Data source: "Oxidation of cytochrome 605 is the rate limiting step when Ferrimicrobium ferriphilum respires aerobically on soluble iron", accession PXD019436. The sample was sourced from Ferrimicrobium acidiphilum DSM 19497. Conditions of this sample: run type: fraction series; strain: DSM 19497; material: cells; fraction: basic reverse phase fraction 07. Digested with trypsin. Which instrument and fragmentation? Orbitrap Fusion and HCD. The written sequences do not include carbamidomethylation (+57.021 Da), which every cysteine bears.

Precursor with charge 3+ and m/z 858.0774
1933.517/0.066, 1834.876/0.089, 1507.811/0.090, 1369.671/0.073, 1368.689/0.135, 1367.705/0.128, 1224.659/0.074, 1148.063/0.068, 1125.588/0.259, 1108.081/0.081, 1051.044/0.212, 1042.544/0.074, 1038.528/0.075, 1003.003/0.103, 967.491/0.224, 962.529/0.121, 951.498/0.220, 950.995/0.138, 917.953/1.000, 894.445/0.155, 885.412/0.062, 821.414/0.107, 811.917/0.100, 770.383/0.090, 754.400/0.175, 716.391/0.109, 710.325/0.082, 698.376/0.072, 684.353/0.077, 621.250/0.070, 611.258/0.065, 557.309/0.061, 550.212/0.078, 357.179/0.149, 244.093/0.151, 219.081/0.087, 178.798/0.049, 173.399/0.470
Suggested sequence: SMMFAAVPDDPWVYFVHSFAVR
Confidence in the match: 0.99
Modifications: none; Chemical formula: C122H170N28O30S2; Precursor error: +1.0 ppm; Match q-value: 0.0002; Organism: Ferrimicrobium acidiphilum; Neutral mass: 2571.210 Da
Fragment ions:
1933.517/0.066 "?", 1834.876/0.089 "y15", 1507.811/0.090 "y12", 1369.671/0.073 "?", 1368.689/0.135 "?", 1367.705/0.128 "?", 1224.659/0.074 "y10", 1148.063/0.068 "?", 1125.588/0.259 "y9", 1108.081/0.081 "?", 1051.044/0.212 "?", 1042.544/0.074 "?", 1038.528/0.075 "y18 2+", 1003.003/0.103 "y17 2+", 967.491/0.224 "y16 2+", 962.529/0.121 "y8", 951.498/0.220 "?", 950.995/0.138 "?", 917.953/1.000 "y15 2+", 894.445/0.155 "?", 885.412/0.062 "?", 821.414/0.107 "?", 811.917/0.100 "y13 2+", 770.383/0.090 "?", 754.400/0.175 "y12 2+", 716.391/0.109 "y6", 710.325/0.082 "?", 698.376/0.072 "y6-H2O", 684.353/0.077 "?", 621.250/0.070 "b6-H2O", 611.258/0.065 "?", 557.309/0.061 "?", 550.212/0.078 "b5-H2O", 357.179/0.149 "?", 244.093/0.151 "?", 219.081/0.087 "b2", 178.798/0.049 "?", 173.399/0.470 "?"